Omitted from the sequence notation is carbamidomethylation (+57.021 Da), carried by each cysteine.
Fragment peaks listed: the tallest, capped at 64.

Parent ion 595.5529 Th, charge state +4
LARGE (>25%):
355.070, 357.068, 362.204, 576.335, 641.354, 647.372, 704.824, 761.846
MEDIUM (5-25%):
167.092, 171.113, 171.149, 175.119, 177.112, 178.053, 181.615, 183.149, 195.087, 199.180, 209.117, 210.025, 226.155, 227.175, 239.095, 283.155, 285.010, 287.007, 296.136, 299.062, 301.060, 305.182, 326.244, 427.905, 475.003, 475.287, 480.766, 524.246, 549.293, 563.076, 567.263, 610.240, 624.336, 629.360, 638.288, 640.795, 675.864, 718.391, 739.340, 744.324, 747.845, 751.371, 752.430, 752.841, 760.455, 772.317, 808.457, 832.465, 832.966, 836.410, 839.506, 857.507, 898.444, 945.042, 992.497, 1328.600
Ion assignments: 167.092 -> a2, 171.113 -> int. LG, 195.087 -> b2, 296.136 -> b3, 305.182 -> y3, 362.204 -> y4, 475.287 -> y5, 524.246 -> b5, 567.263 -> b10^2+, 576.335 -> y6, 629.360 -> y7-H2O, 638.288 -> b6, 640.795 -> b11^2+, 647.372 -> y7, 704.824 -> b12^2+, 751.371 -> b7, 752.841 -> b13-H2O^2+, 760.455 -> y8, 761.846 -> b13^2+, 857.507 -> y9
Top hit: GHTDLNINMHFQNPLATLGGTK
Reliability: 99%
Not ruled out: none in contention
PTMs: none | Molecular formula: C103H163N31O32S | Mass error: +1.0 ppm | Matched intensity: 42%

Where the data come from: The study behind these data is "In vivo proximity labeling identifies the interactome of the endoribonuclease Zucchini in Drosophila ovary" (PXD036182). Species: Drosophila melanogaster. The protease here was trypsin. Recorded with HCD fragmentation (instrument: Orbitrap Eclipse).